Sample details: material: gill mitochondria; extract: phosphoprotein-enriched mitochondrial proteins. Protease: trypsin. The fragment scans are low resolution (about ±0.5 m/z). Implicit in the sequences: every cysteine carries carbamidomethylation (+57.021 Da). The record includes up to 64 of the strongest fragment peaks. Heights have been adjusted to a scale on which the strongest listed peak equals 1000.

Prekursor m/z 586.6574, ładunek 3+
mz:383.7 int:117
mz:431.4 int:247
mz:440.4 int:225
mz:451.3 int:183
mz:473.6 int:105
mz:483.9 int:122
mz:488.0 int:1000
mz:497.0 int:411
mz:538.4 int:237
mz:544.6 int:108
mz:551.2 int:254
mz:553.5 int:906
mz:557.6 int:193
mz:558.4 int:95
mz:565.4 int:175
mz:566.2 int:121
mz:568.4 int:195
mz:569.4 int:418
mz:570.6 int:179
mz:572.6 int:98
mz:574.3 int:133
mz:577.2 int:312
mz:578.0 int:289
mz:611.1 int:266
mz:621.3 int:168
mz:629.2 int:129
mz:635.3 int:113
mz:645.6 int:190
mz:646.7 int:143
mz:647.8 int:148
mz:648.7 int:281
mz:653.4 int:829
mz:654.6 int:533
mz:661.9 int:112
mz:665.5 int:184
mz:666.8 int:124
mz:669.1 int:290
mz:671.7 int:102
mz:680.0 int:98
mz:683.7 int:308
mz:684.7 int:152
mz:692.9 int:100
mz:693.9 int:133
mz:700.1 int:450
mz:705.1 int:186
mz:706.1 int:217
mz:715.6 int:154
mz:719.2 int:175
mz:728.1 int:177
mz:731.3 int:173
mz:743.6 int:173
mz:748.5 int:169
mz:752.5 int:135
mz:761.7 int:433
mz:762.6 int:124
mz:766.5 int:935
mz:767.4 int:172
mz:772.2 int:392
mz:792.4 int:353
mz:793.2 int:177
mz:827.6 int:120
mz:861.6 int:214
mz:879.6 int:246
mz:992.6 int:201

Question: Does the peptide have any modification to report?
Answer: Modifications to report: none.

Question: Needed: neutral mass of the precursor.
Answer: Applying (m/z − 1.00728) × 3 yields 1756.950 Da.

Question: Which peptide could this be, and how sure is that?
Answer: VHPVVLFSIIDSFER
Posterior probability: 0.99

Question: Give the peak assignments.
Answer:
y7++ or b8++: 440.4
y3: 451.3
y8++: 483.9
b9-H2O++: 488.0
b9++: 497.0
y4: 538.4
b10++: 553.5
y9++: 557.6
b11++: 611.1
y5-H2O: 635.3
b12-H2O++ or b6: 645.6
y5: 653.4
b13++: 728.1
y6-H2O: 748.5
y13++: 761.7
y6: 766.5
y6 isotope: 767.4
b14++ or b7: 792.4
y7 or b8: 879.6
b9: 992.6